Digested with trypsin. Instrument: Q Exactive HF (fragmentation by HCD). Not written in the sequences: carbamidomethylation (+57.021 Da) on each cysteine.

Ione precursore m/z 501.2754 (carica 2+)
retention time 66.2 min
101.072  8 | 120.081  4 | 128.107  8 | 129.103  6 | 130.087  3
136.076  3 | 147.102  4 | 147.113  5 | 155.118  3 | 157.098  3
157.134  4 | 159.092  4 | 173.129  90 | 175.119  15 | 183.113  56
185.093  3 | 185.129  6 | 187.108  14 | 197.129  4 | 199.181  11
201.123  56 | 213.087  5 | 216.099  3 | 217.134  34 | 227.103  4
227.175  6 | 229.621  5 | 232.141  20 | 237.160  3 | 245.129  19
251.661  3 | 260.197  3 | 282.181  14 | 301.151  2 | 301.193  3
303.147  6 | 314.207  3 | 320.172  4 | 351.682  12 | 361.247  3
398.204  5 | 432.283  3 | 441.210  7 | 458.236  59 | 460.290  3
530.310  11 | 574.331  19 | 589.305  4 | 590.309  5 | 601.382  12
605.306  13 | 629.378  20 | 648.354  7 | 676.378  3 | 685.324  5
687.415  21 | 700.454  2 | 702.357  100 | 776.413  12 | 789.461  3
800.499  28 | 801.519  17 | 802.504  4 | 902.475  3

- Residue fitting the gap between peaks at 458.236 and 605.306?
  The spacing comes out at 147.070. That corresponds to phenylalanine (F), residue mass 147.068.

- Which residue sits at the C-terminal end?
  Arginine, symbol R.

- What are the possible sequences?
  * VTVPFPEGR - 99%

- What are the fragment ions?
  120.081	immonium F
173.129	a2+
175.119	y1+
183.113	b2-H2O+
197.129	internal-VP
201.123	b2+
217.134	internal-PF-CO
227.103	internal-PE
229.621	y4++
232.141	y2+
245.129	internal-PF
282.181	b3-H2O+
351.682	y6++
441.210	y4-NH3+
458.236	y4+
605.306	y5+
685.324	y6-NH3+
702.357	y6+
902.475	y8+
Probable second peptide in the scan: TVILNTLAR, charge 2, m/z 500.81; its peaks: b3+ 314.207, y4+ 460.290, y5+ 574.331, y6+ 687.415, y7+ 800.499